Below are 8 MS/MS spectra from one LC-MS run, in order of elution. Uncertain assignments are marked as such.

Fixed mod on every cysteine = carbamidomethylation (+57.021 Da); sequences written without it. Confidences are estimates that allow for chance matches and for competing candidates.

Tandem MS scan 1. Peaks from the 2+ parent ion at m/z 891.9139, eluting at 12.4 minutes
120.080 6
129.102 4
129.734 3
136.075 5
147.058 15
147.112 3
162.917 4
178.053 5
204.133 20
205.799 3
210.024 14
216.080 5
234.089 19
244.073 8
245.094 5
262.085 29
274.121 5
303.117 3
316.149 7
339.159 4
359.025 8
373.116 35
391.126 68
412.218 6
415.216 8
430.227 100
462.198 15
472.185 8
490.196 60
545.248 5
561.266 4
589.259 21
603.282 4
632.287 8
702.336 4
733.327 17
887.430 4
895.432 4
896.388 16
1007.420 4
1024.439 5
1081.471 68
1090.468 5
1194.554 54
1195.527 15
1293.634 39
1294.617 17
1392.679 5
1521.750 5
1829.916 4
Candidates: unidentified

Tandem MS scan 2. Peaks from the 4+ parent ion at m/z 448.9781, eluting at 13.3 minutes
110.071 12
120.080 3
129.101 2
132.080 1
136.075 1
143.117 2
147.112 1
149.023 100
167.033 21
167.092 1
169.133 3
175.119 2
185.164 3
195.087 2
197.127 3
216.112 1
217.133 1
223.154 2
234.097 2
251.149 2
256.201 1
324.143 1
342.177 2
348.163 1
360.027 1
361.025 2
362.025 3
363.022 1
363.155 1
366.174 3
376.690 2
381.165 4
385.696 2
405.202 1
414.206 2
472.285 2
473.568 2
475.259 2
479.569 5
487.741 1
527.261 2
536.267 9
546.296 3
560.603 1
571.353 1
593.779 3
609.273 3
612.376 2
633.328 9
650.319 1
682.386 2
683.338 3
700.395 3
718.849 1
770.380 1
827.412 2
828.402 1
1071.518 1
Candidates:
1. IGWHIDPFGHSATQAR	99%
Precursor mass error: +1.6 ppm | Matched intensity: 30% | Protein's organism: Dictyostelium discoideum | Order taken from the database: G2-W3, T13-A15
Identified fragments:
110.071 12 immonium H
120.080 3 immonium F
129.101 2 n/a
132.080 1 n/a
136.075 1 n/a
143.117 2 a2
147.112 1 n/a
149.023 100 n/a
167.033 21 n/a
167.092 1 n/a
169.133 3 n/a
175.119 2 y1
185.164 3 n/a
195.087 2 n/a
197.127 3 n/a
216.112 1 n/a
217.133 1 n/a
223.154 2 n/a
234.097 2 n/a
251.149 2 n/a
256.201 1 n/a
324.143 1 n/a
342.177 2 n/a
348.163 1 n/a
360.027 1 n/a
361.025 2 n/a
362.025 3 n/a
363.022 1 n/a
363.155 1 n/a
366.174 3 int(HID)
376.690 2 y7-18^2
381.165 4 int(GWH)
385.696 2 y7^2
405.202 1 y8-18^2
414.206 2 y8^2
472.285 2 n/a
473.568 2 n/a
475.259 2 y4
479.569 5 y13^3
487.741 1 y9^2
527.261 2 y10-18^2
536.267 9 y10^2
546.296 3 y5
560.603 1 y15^3
571.353 1 n/a
593.779 3 y11^2
609.273 3 n/a
612.376 2 n/a
633.328 9 y6
650.319 1 y12^2
682.386 2 n/a
683.338 3 n/a
700.395 3 n/a
718.849 1 y13^2
770.380 1 y7
827.412 2 y8
828.402 1 n/a
1071.518 1 y10

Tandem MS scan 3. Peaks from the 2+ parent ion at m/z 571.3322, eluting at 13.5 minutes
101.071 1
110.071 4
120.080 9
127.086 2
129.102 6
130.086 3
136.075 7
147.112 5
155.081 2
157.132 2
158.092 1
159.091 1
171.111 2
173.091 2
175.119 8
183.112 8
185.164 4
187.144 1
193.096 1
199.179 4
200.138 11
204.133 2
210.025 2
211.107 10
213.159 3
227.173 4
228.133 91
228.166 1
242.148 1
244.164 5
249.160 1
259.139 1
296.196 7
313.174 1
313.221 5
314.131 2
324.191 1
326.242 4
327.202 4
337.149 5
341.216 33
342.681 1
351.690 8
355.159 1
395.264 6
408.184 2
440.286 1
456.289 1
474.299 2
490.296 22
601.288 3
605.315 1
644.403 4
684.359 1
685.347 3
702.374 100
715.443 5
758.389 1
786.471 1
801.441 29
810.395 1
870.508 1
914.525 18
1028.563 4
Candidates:
1. LNIVPDTITR	99%
Precursor mass error: -0.4 ppm | Matched intensity: 75% | Protein's organism: Dictyostelium discoideum | Order taken from the database: P5-D6, T7-T9
Identified fragments:
101.071 1 n/a
110.071 4 n/a
120.080 9 n/a
127.086 2 n/a
129.102 6 n/a
130.086 3 n/a
136.075 7 n/a
147.112 5 n/a
155.081 2 n/a
157.132 2 n/a
158.092 1 y1-17
159.091 1 n/a
171.111 2 n/a
173.091 2 n/a
175.119 8 y1
183.112 8 n/a
185.164 4 int(IV-28)
187.144 1 n/a
193.096 1 n/a
199.179 4 n/a
200.138 11 a2
204.133 2 n/a
210.025 2 n/a
211.107 10 b2-17
213.159 3 int(IV)
227.173 4 n/a
228.133 91 b2
228.166 1 n/a
242.148 1 n/a
244.164 5 n/a
249.160 1 n/a
259.139 1 y2-17
296.196 7 n/a
313.174 1 n/a
313.221 5 a3
314.131 2 int(PDT)
324.191 1 b3-17
326.242 4 n/a
327.202 4 int(NIV)
337.149 5 n/a
341.216 33 b3
342.681 1 y6-18^2
351.690 8 y6^2
355.159 1 n/a
395.264 6 n/a
408.184 2 n/a
440.286 1 b4
456.289 1 n/a
474.299 2 n/a
490.296 22 y4
601.288 3 n/a
605.315 1 n/a
644.403 4 n/a
684.359 1 y6-18
685.347 3 y6-17
702.374 100 y6
715.443 5 n/a
758.389 1 n/a
786.471 1 n/a
801.441 29 y7
810.395 1 n/a
870.508 1 n/a
914.525 18 y8
1028.563 4 y9

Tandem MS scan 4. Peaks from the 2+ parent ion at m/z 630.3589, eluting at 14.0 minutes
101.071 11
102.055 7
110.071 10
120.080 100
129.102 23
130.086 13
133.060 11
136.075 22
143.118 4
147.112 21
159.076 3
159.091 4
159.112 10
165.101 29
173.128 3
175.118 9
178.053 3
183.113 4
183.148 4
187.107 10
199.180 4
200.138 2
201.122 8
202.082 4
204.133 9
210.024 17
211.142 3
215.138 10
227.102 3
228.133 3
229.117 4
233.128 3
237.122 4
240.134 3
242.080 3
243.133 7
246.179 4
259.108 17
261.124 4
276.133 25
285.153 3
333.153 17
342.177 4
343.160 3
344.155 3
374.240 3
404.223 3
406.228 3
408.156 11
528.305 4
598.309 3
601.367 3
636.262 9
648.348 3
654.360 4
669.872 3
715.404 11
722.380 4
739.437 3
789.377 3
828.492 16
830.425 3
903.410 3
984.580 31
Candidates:
1. FQGVLNNLQVK	98%
Precursor mass error: -0.1 ppm | Matched intensity: 52% | Protein's organism: Dictyostelium discoideum | Order taken from the database: F1-Q2, N7-L8
Identified fragments:
101.071 11 immonium Q
102.055 7 n/a
110.071 10 n/a
120.080 100 immonium F
129.102 23 y1-18
130.086 13 y1-17
133.060 11 n/a
136.075 22 n/a
143.118 4 n/a
147.112 21 y1
159.076 3 n/a
159.091 4 n/a
159.112 10 n/a
165.101 29 n/a
173.128 3 n/a
175.118 9 n/a
178.053 3 n/a
183.113 4 n/a
183.148 4 n/a
187.107 10 n/a
199.180 4 n/a
200.138 2 int(LN-28)
201.122 8 n/a
202.082 4 n/a
204.133 9 n/a
210.024 17 n/a
211.142 3 n/a
215.138 10 n/a
227.102 3 n/a
228.133 3 int(LN)
229.117 4 n/a
233.128 3 n/a
237.122 4 n/a
240.134 3 n/a
242.080 3 n/a
243.133 7 n/a
246.179 4 y2
259.108 17 b2-17
261.124 4 n/a
276.133 25 b2
285.153 3 int(QGV)
333.153 17 b3
342.177 4 int(LNN)
343.160 3 n/a
344.155 3 n/a
374.240 3 y3
404.223 3 n/a
406.228 3 n/a
408.156 11 n/a
528.305 4 n/a
598.309 3 n/a
601.367 3 y5
636.262 9 n/a
648.348 3 n/a
654.360 4 n/a
669.872 3 n/a
715.404 11 y6
722.380 4 n/a
739.437 3 n/a
789.377 3 n/a
828.492 16 y7
830.425 3 n/a
903.410 3 n/a
984.580 31 y9

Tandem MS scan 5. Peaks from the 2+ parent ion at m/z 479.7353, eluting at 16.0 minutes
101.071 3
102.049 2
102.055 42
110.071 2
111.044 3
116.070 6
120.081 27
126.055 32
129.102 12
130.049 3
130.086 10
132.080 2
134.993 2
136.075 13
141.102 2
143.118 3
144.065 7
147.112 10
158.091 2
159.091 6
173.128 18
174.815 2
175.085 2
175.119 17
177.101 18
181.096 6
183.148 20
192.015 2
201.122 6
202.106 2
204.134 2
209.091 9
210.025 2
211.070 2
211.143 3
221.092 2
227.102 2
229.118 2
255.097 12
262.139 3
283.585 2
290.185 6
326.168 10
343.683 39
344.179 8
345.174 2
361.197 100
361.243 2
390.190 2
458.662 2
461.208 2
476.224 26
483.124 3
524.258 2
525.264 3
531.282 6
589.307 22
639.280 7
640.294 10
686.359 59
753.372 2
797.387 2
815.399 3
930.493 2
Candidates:
1. [Acetyl]-TEPLDWR	99%
Precursor mass error: +0.5 ppm | Matched intensity: 62% | Order taken from the database: none
Identified fragments:
101.071 3 n/a
102.049 2 n/a
102.055 42 immonium E
110.071 2 n/a
111.044 3 n/a
116.070 6 a1
120.081 27 n/a
126.055 32 n/a
129.102 12 n/a
130.049 3 n/a
130.086 10 n/a
132.080 2 n/a
134.993 2 n/a
136.075 13 n/a
141.102 2 n/a
143.118 3 n/a
144.065 7 b1
147.112 10 n/a
158.091 2 y1-17
159.091 6 immonium W
173.128 18 n/a
174.815 2 n/a
175.085 2 n/a
175.119 17 y1
177.101 18 n/a
181.096 6 n/a
183.148 20 int(PL-28)
192.015 2 n/a
201.122 6 int(LD-28)
202.106 2 n/a
204.134 2 n/a
209.091 9 int(EP-18)
210.025 2 n/a
211.070 2 n/a
211.143 3 int(PL)
221.092 2 n/a
227.102 2 int(EP)
229.118 2 int(LD)
255.097 12 b2-18
262.139 3 n/a
283.585 2 n/a
290.185 6 n/a
326.168 10 int(PLD)
343.683 39 y5^2
344.179 8 n/a
345.174 2 n/a
361.197 100 y2
361.243 2 n/a
390.190 2 n/a
458.662 2 n/a
461.208 2 n/a
476.224 26 y3
483.124 3 n/a
524.258 2 n/a
525.264 3 n/a
531.282 6 n/a
589.307 22 y4
639.280 7 n/a
640.294 10 n/a
686.359 59 y5
753.372 2 n/a
797.387 2 y6-18
815.399 3 y6
930.493 2 n/a

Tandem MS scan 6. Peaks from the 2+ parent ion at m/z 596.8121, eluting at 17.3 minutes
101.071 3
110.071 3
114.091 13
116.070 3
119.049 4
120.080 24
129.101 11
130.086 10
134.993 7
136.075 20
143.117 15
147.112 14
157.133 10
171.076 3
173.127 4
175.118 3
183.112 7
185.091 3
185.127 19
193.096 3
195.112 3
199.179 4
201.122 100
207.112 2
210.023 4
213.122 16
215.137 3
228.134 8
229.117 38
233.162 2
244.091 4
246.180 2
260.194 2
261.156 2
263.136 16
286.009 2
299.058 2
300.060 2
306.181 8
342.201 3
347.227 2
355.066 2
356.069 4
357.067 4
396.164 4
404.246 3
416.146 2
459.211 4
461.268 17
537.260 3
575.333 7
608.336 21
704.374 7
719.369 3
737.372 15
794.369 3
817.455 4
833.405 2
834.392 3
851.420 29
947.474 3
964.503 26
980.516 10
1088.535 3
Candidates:
1. DILNEFGGSLK	99%
Precursor mass error: -3.3 ppm | Matched intensity: 58% | Protein's organism: Dictyostelium discoideum | Order taken from the database: D1-I2
Identified fragments:
101.071 3 n/a
110.071 3 n/a
114.091 13 n/a
116.070 3 n/a
119.049 4 n/a
120.080 24 immonium F
129.101 11 y1-18
130.086 10 y1-17
134.993 7 n/a
136.075 20 n/a
143.117 15 n/a
147.112 14 y1
157.133 10 n/a
171.076 3 n/a
173.127 4 n/a
175.118 3 n/a
183.112 7 n/a
185.091 3 n/a
185.127 19 n/a
193.096 3 n/a
195.112 3 n/a
199.179 4 n/a
201.122 100 a2
207.112 2 n/a
210.023 4 n/a
213.122 16 n/a
215.137 3 n/a
228.134 8 int(LN)
229.117 38 b2
233.162 2 n/a
244.091 4 int(NE)
246.180 2 n/a
260.194 2 y2
261.156 2 n/a
263.136 16 n/a
286.009 2 n/a
299.058 2 n/a
300.060 2 n/a
306.181 8 n/a
342.201 3 b3
347.227 2 y3
355.066 2 n/a
356.069 4 n/a
357.067 4 n/a
396.164 4 n/a
404.246 3 y4
416.146 2 n/a
459.211 4 n/a
461.268 17 y5
537.260 3 n/a
575.333 7 n/a
608.336 21 y6
704.374 7 n/a
719.369 3 y7-18
737.372 15 y7
794.369 3 n/a
817.455 4 n/a
833.405 2 y8-18
834.392 3 y8-17
851.420 29 y8
947.474 3 y9-17
964.503 26 y9
980.516 10 n/a
1088.535 3 n/a

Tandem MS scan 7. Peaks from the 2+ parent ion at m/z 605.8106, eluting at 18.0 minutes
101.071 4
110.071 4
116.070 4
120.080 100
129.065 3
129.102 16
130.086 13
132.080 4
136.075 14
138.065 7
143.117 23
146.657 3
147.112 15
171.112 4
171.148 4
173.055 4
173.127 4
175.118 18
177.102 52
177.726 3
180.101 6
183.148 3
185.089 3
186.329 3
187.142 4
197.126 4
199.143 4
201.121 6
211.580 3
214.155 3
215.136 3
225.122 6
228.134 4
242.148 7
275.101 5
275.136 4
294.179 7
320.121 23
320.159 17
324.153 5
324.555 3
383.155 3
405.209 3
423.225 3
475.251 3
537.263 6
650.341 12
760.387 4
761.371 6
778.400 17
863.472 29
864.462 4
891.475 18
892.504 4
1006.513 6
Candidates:
1. DGFLQLNEFK	99%
Precursor mass error: +3.0 ppm | Matched intensity: 46% | Protein's organism: Dictyostelium discoideum | Order taken from the database: D1-G2
Identified fragments:
101.071 4 immonium Q
110.071 4 n/a
116.070 4 n/a
120.080 100 immonium F
129.065 3 n/a
129.102 16 y1-18
130.086 13 y1-17
132.080 4 n/a
136.075 14 n/a
138.065 7 n/a
143.117 23 n/a
146.657 3 n/a
147.112 15 y1
171.112 4 n/a
171.148 4 n/a
173.055 4 b2
173.127 4 n/a
175.118 18 n/a
177.102 52 n/a
177.726 3 n/a
180.101 6 n/a
183.148 3 n/a
185.089 3 n/a
186.329 3 n/a
187.142 4 n/a
197.126 4 n/a
199.143 4 n/a
201.121 6 n/a
211.580 3 n/a
214.155 3 n/a
215.136 3 n/a
225.122 6 n/a
228.134 4 n/a
242.148 7 n/a
275.101 5 n/a
275.136 4 n/a
294.179 7 y2
320.121 23 b3
320.159 17 n/a
324.153 5 n/a
324.555 3 n/a
383.155 3 n/a
405.209 3 y3-18
423.225 3 y3
475.251 3 n/a
537.263 6 y4
650.341 12 y5
760.387 4 y6-18
761.371 6 y6-17
778.400 17 y6
863.472 29 n/a
864.462 4 n/a
891.475 18 y7
892.504 4 n/a
1006.513 6 n/a

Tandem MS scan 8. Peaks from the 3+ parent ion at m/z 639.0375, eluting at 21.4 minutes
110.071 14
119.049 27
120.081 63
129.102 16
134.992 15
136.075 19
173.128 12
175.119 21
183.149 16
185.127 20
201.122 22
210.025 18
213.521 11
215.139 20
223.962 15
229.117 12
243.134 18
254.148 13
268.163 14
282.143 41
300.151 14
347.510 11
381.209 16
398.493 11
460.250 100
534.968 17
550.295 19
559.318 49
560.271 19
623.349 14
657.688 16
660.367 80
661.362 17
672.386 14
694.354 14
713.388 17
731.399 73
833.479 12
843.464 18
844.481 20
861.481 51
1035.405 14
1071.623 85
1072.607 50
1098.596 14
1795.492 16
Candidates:
1. DIAIHPTLPLLATVGLDR	99%
Precursor mass error: -1.7 ppm | Matched intensity: 58% | Protein's organism: Dictyostelium discoideum | Order taken from the database: D1-I2, I4-H5, P6-L8, P9-L10, G15-D17
Identified fragments:
110.071 14 immonium H
119.049 27 n/a
120.081 63 n/a
129.102 16 n/a
134.992 15 n/a
136.075 19 n/a
173.128 12 n/a
175.119 21 y1
183.149 16 n/a
185.127 20 int(IA)
201.122 22 a2
210.025 18 n/a
213.521 11 n/a
215.139 20 int(TL)
223.962 15 n/a
229.117 12 b2
243.134 18 n/a
254.148 13 n/a
268.163 14 n/a
282.143 41 b3-18
300.151 14 b3
347.510 11 n/a
381.209 16 n/a
398.493 11 n/a
460.250 100 y4
534.968 17 n/a
550.295 19 b5
559.318 49 y5
560.271 19 n/a
623.349 14 n/a
657.688 16 n/a
660.367 80 y6
661.362 17 n/a
672.386 14 n/a
694.354 14 n/a
713.388 17 y7-18
731.399 73 y7
833.479 12 a8
843.464 18 b8-18
844.481 20 y8
861.481 51 b8
1035.405 14 n/a
1071.623 85 b10
1072.607 50 n/a
1098.596 14 n/a
1795.492 16 n/a

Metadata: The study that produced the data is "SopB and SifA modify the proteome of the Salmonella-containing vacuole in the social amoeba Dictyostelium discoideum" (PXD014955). The study covers Dictyostelium discoideum and Salmonella enterica subsp. enterica serovar Typhimurium str. 14028S. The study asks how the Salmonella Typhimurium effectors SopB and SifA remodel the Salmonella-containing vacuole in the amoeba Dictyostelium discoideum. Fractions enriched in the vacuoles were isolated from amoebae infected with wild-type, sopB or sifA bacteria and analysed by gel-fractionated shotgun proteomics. Sample details: fraction: gel slice 5. The proteins had been digested by trypsin. Instrument: Q Exactive; fragmentation: HCD.